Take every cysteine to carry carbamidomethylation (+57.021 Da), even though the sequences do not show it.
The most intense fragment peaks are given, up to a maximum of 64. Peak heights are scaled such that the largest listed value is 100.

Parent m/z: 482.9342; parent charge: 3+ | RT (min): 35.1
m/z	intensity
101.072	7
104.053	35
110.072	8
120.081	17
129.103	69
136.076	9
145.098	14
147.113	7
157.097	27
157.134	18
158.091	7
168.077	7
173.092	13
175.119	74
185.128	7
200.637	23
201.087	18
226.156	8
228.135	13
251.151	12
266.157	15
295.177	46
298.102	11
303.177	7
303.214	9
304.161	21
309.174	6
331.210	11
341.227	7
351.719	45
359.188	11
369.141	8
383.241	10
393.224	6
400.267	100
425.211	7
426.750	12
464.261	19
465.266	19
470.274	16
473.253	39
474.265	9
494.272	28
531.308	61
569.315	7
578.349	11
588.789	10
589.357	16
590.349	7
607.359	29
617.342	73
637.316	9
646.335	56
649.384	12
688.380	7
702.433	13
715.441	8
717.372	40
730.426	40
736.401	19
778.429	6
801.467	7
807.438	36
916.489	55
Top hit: AIREFLADMPKR (confident, 99%)
Mods: none
Molecular formula: C64H107N19O17S
Explained intensity: 52%
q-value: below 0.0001
From protein: NADH-quinone oxidoreductase subunit D (nuoD, Q0RRW5)
Residues: 234-245
Precursor neutral mass: 1445.781 Da
Stretches of unproven order: none
Assignments:
y1: 175.119
y2: 303.214
y3: 400.267
y3²⁺: 200.637
y4: 531.308
y4²⁺: 266.157
y5: 646.335
y6: 717.372
y6²⁺: 359.188
y11²⁺: 688.380
b2: 185.128
b3: 341.227
b4: 470.274
b5: 617.342
b5²⁺: 309.174
b6: 730.426
b7: 801.467
b8: 916.489
y1-NH3: 158.091
y3-NH3: 383.241
a2: 157.134
a6: 702.433
int(PK): 226.156
imm. M: 104.053
imm. F: 120.081
Probable second peptide in the scan: GVAEIYGVR [z=2] - b2 157.097, b3 228.135, y3 331.210, y4 494.272, y5 607.359, y6 736.401, y7 807.438

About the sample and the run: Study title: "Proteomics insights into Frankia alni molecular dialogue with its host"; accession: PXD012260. The sample derives from Frankia alni ACN14a. The sample: strain: ACN14a. Digestion enzyme: trypsin. MS instrument: Q Exactive.